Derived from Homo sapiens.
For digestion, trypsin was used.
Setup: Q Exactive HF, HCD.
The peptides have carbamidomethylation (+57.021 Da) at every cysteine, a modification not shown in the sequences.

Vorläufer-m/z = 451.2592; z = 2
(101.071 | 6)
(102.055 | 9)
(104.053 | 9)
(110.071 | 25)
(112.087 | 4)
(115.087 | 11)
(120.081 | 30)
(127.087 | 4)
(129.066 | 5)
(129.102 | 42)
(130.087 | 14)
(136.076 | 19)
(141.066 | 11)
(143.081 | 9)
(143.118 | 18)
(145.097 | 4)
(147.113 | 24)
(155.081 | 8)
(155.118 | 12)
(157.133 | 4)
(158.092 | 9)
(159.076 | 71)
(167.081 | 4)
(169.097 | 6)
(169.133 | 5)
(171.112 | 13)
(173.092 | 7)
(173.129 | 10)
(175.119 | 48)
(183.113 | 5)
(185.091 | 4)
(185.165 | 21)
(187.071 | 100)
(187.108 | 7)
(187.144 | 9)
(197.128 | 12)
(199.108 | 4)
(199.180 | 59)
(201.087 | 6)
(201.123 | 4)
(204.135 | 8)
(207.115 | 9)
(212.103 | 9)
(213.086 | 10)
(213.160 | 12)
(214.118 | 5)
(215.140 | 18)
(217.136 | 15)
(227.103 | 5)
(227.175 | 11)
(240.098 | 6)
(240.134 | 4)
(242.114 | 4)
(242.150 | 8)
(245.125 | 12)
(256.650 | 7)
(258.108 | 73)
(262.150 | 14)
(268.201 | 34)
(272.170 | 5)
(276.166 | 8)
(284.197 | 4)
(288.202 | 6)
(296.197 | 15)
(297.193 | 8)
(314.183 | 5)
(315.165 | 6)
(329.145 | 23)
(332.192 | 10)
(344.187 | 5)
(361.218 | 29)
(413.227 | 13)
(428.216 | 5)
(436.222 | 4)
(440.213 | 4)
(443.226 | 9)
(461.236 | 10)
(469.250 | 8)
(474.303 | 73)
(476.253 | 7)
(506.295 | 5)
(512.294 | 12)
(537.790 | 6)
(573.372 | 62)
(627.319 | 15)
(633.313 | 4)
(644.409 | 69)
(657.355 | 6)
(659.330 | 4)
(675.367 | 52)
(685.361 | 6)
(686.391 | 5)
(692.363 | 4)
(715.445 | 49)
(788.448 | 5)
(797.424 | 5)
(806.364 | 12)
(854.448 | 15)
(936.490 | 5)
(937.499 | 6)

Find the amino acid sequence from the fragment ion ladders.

For the precursor at m/z 451.2592 in charge state 2+, the neutral mass is 900.504 Da.

y series | from C-terminus | start H2O + H+ (19.018):
y1 175.119: +156.101 = R
y2 262.150: +87.031 = S
y3 361.218: +99.068 = V
y4 474.303: +113.085 = L/I
y5 573.372: +99.069 = V
y6 644.409: +71.037 = A
y7 715.445: +71.036 = A
Difference between MH+ and the last y ion: 186.07 = a gap consistent with W, or A + D, or E + G

Reading from the N-terminal end, the b series starts at a proton (1.007):
b 187.071: +186.064 = a gap consistent with W, or A + D, or E + G
b 258.108: +71.037 = A
b 329.145: +71.037 = A
b 428.216: +99.071 = V

These steps get as far as (186.064 Da)AAVLVSR, leaving the gaps open. Mass does not tell L from I, so L stands for either.

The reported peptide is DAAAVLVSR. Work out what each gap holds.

The gap of 186.064 is DA, calculated 186.064.
Its calculated mass is 900.503 Da, and the precursor gives 900.504.

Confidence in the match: almost certain, 99%
Identified fragments:
ion	m/z
R-NH3 immonium	112.09
int. AA-CO	115.09
int. AA	143.08
int. AV-CO	143.12
y1-NH3	158.09
a2	159.08
int. VS-H2O	169.10
int. AV	171.11
y1	175.12
int. VL-CO	185.17
b2	187.07
int. VS	187.11
int. VL	213.16
int. AAA	214.12
b3-H2O	240.10
int. AAV	242.15
y2-NH3	245.13
b3	258.11
y2	262.15
int. AVL	284.20
b4	329.15
y3	361.22
b5	428.22
y4	474.30
y5	573.37
y6	644.41
y7	715.45